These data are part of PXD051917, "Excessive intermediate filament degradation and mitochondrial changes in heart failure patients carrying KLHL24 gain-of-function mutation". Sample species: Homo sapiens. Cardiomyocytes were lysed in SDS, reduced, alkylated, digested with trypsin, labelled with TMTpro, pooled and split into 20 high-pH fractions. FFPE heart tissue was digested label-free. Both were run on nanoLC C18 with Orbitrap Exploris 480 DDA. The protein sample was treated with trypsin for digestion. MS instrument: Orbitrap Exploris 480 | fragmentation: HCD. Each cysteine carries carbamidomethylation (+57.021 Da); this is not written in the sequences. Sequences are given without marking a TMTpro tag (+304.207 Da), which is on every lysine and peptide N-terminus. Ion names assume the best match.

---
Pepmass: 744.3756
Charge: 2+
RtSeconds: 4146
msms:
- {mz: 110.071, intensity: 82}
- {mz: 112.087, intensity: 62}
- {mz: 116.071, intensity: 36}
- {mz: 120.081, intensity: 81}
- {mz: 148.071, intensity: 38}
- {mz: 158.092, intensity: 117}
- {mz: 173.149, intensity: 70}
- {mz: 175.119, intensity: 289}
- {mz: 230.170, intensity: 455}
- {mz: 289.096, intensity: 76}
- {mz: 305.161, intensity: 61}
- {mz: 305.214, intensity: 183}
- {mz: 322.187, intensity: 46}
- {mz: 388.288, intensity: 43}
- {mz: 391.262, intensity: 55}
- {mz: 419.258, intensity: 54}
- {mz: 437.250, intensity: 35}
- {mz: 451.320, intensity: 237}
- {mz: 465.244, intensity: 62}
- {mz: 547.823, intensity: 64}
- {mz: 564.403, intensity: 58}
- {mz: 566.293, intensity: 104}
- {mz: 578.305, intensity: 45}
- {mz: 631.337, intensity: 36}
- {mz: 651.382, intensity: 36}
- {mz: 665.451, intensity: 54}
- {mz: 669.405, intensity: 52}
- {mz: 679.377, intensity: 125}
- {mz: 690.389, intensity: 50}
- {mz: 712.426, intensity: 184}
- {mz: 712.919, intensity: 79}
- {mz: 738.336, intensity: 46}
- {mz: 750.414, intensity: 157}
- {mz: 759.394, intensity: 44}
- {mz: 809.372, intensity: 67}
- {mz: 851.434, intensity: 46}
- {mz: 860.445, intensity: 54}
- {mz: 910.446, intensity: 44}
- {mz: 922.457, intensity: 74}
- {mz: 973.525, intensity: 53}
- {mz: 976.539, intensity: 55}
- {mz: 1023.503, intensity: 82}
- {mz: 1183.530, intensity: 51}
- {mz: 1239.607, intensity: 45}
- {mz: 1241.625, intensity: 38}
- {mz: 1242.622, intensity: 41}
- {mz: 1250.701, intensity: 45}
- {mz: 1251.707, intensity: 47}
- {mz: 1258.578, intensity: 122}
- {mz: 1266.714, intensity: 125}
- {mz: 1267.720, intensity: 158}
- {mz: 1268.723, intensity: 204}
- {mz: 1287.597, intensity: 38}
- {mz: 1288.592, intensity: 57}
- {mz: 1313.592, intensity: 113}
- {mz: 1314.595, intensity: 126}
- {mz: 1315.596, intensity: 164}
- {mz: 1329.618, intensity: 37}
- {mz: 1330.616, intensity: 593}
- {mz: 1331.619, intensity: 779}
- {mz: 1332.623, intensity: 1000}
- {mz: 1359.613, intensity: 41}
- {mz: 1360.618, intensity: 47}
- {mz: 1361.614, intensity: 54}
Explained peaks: y1 = 175.119 | y2 = 322.187 | y4 = 578.305 | y5 = 738.336 | y6 = 809.372 | y7 = 922.457 | y8 = 1023.503 | b1 = 465.244 | b2 = 566.293 | b3 = 679.377 | b4 = 750.414 | b5 = 910.446 | y1-NH3 = 158.092 | y2-NH3 = 305.161 | a1 = 437.250 | a3 = 651.382 | imm R-NH3 = 112.087 | imm F = 120.081 | tag ion = 305.214
Candidate: CTLACQQFR
Assignment confidence: very strong
Competing matches: none close
Modified residues: only the fixed ones
Theoretical neutral mass: 1486.7345 Da
Bond coverage: 7 of 8
Observed mass: 1486.737 Da
Stretches of unproven order: none